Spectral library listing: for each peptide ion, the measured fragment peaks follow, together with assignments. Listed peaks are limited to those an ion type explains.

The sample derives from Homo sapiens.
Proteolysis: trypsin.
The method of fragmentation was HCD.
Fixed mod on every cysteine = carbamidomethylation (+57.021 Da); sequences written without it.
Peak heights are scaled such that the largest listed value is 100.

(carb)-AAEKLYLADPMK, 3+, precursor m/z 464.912
<peaks>
mz:102.0552 int:10 [immonium E]
mz:104.0532 int:17 [immonium M]
mz:115.0500 int:7 [b1]
mz:129.1023 int:13 [y1-18]
mz:130.0862 int:10 [y1-17]
mz:136.0756 int:71 [immonium Y]
mz:147.1124 int:18 [y1]
mz:278.1537 int:14 [y2]
mz:281.1367 int:3 [y5^2]
mz:284.1241 int:8 [ADP internal]
mz:337.6775 int:5 [y6^2]
mz:360.1870 int:2 [b6^2]
mz:375.2051 int:100 [y3]
mz:443.2239 int:16 [b4]
mz:490.2310 int:19 [y4]
mz:556.3065 int:18 [b5]
mz:561.2690 int:66 [y5]
mz:674.3527 int:42 [y6]
mz:691.3742 int:3 [a6]
mz:701.3557 int:2 [b6-18]
mz:719.3699 int:24 [b6]
mz:814.4393 int:4 [b7-18]
mz:837.4182 int:16 [y7]
</peaks>
Estimated probability: 99%

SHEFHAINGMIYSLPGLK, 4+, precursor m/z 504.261
<peaks>
mz:147.1128 int:4 [y1]
mz:155.0814 int:12 [PG internal]
mz:207.6392 int:3 [y4^2]
mz:225.0982 int:10 [b2]
mz:260.1956 int:3 [y2]
mz:268.1655 int:10 [LPG internal]
mz:317.2174 int:4 [y3]
mz:319.6379 int:12 [b5^2]
mz:354.1399 int:2 [b3]
mz:355.1568 int:9 [b6^2]
mz:396.2601 int:3 [y4-18]
mz:411.6984 int:3 [b7^2]
mz:414.2701 int:82 [y4]
mz:468.7195 int:10 [b8^2]
mz:488.7206 int:3 [b9-17^2]
mz:497.2309 int:100 [b9^2]
mz:527.3555 int:10 [y5]
mz:562.7504 int:12 [b10^2]
mz:614.3878 int:35 [y6]
mz:619.2989 int:4 [b11^2]
mz:638.2632 int:5 [b5]
mz:709.3038 int:10 [b6]
mz:759.4357 int:3 [y7-18]
mz:777.4496 int:27 [y7]
mz:822.3890 int:3 [b7]
mz:993.4545 int:12 [b9]
mz:1124.5022 int:14 [b10]
</peaks>
Estimated probability: 99%

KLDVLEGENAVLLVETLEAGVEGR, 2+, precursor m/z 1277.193
<peaks>
mz:158.0916 int:9 [y1-17]
mz:175.1175 int:27 [y1]
mz:187.1062 int:14 [DV-28 internal]
mz:214.1897 int:21 [a2]
mz:215.1011 int:21 [DV internal]
mz:224.1740 int:11 [b2-18]
mz:229.1170 int:12 [LD internal]
mz:232.1386 int:77 [y2]
mz:242.1845 int:21 [b2]
mz:243.1320 int:17 [LE internal]
mz:328.1840 int:50 [LDV internal]
mz:329.2170 int:11 [a3]
mz:339.2003 int:36 [b3-18]
mz:340.1841 int:15 [b3-17]
mz:344.1538 int:7 [y3-17]
mz:357.2104 int:88 [b3]
mz:361.1810 int:22 [y3]
mz:372.1496 int:11 [GENA internal]
mz:428.2831 int:73 [a4]
mz:429.1954 int:8 [LEGE internal]
mz:438.2660 int:12 [b4-18]
mz:456.2781 int:38 [b4]
mz:457.2275 int:12 [DVLE internal]
mz:473.2219 int:7 [ETLE internal]
mz:517.2694 int:39 [y5]
mz:541.3676 int:61 [a5]
mz:569.3619 int:35 [b5]
mz:588.3058 int:97 [y6]
mz:670.4100 int:25 [a6]
mz:680.3963 int:9 [b6-18]
mz:698.4030 int:48 [b6]
mz:717.3467 int:42 [y7]
mz:830.4328 int:29 [y8]
mz:884.4658 int:24 [b8]
mz:931.4776 int:82 [y9]
mz:998.5168 int:9 [b9]
mz:1052.5233 int:9 [b10-17]
mz:1060.5178 int:98 [y10]
mz:1069.5490 int:22 [b10]
mz:1151.5858 int:8 [b11-17]
mz:1159.5880 int:90 [y11]
mz:1168.6101 int:32 [b11]
mz:1272.6721 int:86 [y12]
mz:1281.6962 int:16 [b12]
mz:1385.7504 int:100 [y13]
mz:1484.8204 int:36 [y14]
mz:1485.8229 int:38 [y14 iso1]
mz:1555.8579 int:29 [y15]
mz:1669.8978 int:32 [y16]
mz:1855.9542 int:43 [y18]
mz:1985.0123 int:15 [y19]
</peaks>
Estimated probability: 99%

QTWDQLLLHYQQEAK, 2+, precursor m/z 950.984
<peaks>
mz:136.0761 int:12 [immonium Y]
mz:147.1129 int:12 [y1]
mz:159.0916 int:24 [immonium W]
mz:201.1233 int:23 [y2-17]
mz:202.1190 int:5 [a2]
mz:212.1030 int:11 [b2-18]
mz:218.1497 int:18 [y2]
mz:230.1135 int:12 [b2]
mz:242.1488 int:4 [QL internal]
mz:244.0912 int:3 [DQ internal]
mz:302.1125 int:8 [WD internal]
mz:329.1813 int:9 [y3-18]
mz:347.1922 int:4 [y3]
mz:357.1758 int:4 [DQL internal]
mz:399.1663 int:8 [b3-17]
mz:430.1712 int:10 [WDQ internal]
mz:458.2278 int:8 [y4-17]
mz:475.2542 int:12 [y4]
mz:513.2059 int:14 [b4-18]
mz:514.1940 int:16 [b4-17]
mz:531.2204 int:11 [b4]
mz:586.2837 int:5 [y5-17]
mz:603.3099 int:14 [y5]
mz:641.2660 int:3 [b5-18]
mz:642.2554 int:22 [b5-17]
mz:677.3624 int:10 [y11-17^2]
mz:754.3567 int:9 [b6-18]
mz:755.3342 int:29 [b6-17]
mz:766.3719 int:39 [y6]
mz:772.3633 int:4 [b6]
mz:836.4326 int:18 [y13^2]
mz:867.4333 int:9 [b7-18]
mz:868.4272 int:14 [b7-17]
mz:885.4391 int:9 [b7]
mz:886.9464 int:4 [y14^2]
mz:903.4298 int:56 [y7]
mz:941.9778 int:41 [precursor-18^2]
mz:942.4721 int:100 [precursor-17^2]
mz:1016.5168 int:40 [y8]
mz:1118.5564 int:14 [b9-17]
mz:1129.6045 int:39 [y9]
mz:1242.6897 int:17 [y10]
mz:1281.6366 int:8 [b10-17]
mz:1353.7213 int:8 [y11-17]
mz:1370.7424 int:11 [y11]
mz:1485.7700 int:10 [y12]
</peaks>
Estimated probability: 99%

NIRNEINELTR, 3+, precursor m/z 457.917
<peaks>
mz:102.0556 int:10 [immonium E]
mz:112.0874 int:4 [immonium R-17]
mz:158.0927 int:4 [y1-17]
mz:175.1194 int:27 [y1]
mz:186.1239 int:4 [y3-18^2]
mz:197.1288 int:5 [LT-18 internal]
mz:200.1398 int:23 [a2]
mz:215.1395 int:4 [LT internal]
mz:216.0984 int:4 [NE-28 internal]
mz:226.0826 int:4 [NE-18 internal]
mz:228.1352 int:4 [b2]
mz:244.0937 int:9 [NE internal]
mz:259.1405 int:9 [y2-17]
mz:276.1672 int:23 [y2]
mz:314.1644 int:8 [b5^2]
mz:357.1773 int:3 [NEI internal]
mz:372.2252 int:3 [y3-17]
mz:384.2357 int:4 [b3]
mz:389.2511 int:31 [y3]
mz:400.1950 int:5 [RNE internal]
mz:481.2536 int:3 [b4-17]
mz:498.2783 int:12 [b4]
mz:500.2832 int:7 [y4-18]
mz:513.2775 int:4 [IRNE internal]
mz:518.2941 int:31 [y4]
mz:563.8033 int:3 [y9-18^2]
mz:564.2940 int:10 [y9-17^2]
mz:572.8082 int:16 [y9^2]
mz:599.3268 int:33 [a5]
mz:610.2949 int:14 [b5-17]
mz:614.3260 int:4 [y5-18]
mz:615.3105 int:22 [y5-17]
mz:620.8357 int:3 [y10-17^2]
mz:627.3214 int:100 [b5]
mz:629.3463 int:5 [y10^2]
mz:632.3368 int:100 [y5]
mz:728.3939 int:2 [y6-17]
mz:740.4054 int:12 [b6]
mz:745.4241 int:6 [y6]
mz:854.4471 int:6 [b7]
mz:988.5044 int:3 [y8]
</peaks>
Estimated probability: 99%

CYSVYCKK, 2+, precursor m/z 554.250
<peaks>
mz:129.1020 int:16 [y1-18]
mz:130.0857 int:6 [y1-17]
mz:133.0425 int:22 [a1]
mz:136.0748 int:14 [immonium Y]
mz:147.1120 int:6 [y1]
mz:159.1118 int:7 [SV-28 internal]
mz:187.1057 int:2 [SV internal]
mz:257.1941 int:1 [y2-18]
mz:275.2063 int:9 [y2]
mz:289.1320 int:14 [CK internal]
mz:296.1048 int:100 [a2]
mz:306.0871 int:1 [b2-18]
mz:324.0995 int:25 [b2]
mz:332.1590 int:1 [YSV-18 internal]
mz:350.1688 int:5 [YSV internal]
mz:393.1224 int:12 [b3-18]
mz:411.1321 int:11 [b3]
mz:423.1683 int:1 [VYC internal]
mz:435.2362 int:17 [y3]
mz:452.1936 int:5 [YCK internal]
mz:474.2334 int:2 [y7^2]
mz:492.1890 int:5 [b4-18]
mz:510.1996 int:4 [b4]
mz:545.2411 int:8 [precursor-18^2]
mz:545.7407 int:10 [precursor-17^2]
mz:598.2983 int:25 [y4]
mz:697.3684 int:12 [y5]
mz:766.3839 int:2 [y6-18]
mz:784.3986 int:66 [y6]
mz:947.4622 int:10 [y7]
</peaks>
Estimated probability: 99%